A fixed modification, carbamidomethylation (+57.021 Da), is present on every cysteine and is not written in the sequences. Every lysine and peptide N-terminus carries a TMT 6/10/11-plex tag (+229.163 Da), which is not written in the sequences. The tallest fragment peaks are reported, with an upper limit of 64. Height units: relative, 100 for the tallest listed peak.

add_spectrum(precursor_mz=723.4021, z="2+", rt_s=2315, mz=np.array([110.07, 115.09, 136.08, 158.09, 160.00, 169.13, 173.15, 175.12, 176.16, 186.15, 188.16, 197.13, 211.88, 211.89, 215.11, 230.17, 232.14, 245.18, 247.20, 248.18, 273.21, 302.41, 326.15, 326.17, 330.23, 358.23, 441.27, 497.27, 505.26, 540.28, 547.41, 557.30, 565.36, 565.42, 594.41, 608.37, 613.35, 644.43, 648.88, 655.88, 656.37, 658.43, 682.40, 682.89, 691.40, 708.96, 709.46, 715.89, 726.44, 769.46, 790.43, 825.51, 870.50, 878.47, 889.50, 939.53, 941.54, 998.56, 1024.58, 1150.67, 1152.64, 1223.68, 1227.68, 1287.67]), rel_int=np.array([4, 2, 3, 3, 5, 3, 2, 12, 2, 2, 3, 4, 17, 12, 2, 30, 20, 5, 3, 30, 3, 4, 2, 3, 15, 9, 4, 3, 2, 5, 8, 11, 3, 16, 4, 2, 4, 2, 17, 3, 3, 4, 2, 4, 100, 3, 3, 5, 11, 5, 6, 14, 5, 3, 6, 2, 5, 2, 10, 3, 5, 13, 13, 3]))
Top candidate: QM[Oxidation]ATLVPVEGR [very strong, 99%]
Modified residues: oxidation on M2 | Residues the ladder does not order: P7-E9
Matched peaks:
| m/z | ion |
|---|---|
| 158.09 | y1-NH3+ |
| 175.12 | y1+ |
| 215.11 | y2-NH3+ |
| 230.17 | intact tag |
| 232.14 | y2+ |
| 326.17 | int. PVE |
| 330.23 | a1+ |
| 358.23 | b1+ |
| 441.27 | b2-CH4SO+ |
| 505.26 | b2+ |
| 540.28 | y5-NH3+ |
| 557.30 | y5+ |
| 613.35 | b4-CH4SO+ |
| 656.37 | y6+ |
| 691.40 | precursor-CH4SO++ |
| 726.44 | b5-CH4SO+ |
| 769.46 | y7+ |
| 790.43 | b5+ |
| 825.51 | b6-CH4SO+ |
| 870.50 | y8+ |
| 889.50 | b6+ |
| 941.54 | y9+ |
| 1024.58 | y10-CH4SO+ |
| 1150.67 | b9-CH4SO+ |

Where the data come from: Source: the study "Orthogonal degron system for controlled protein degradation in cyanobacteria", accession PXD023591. Sample: Synechococcus elongatus PCC 7942 = FACHB-805. Conditions of this sample: strain: PCC 7942; method: TMT labelling, nanoLC-MS/MS Q Exactive HF-X, HCD DDA; mixed conditions: uninduced, 2 h induced, 4 h induced degron system (3 replicates each). The protein sample was treated with trypsin for digestion.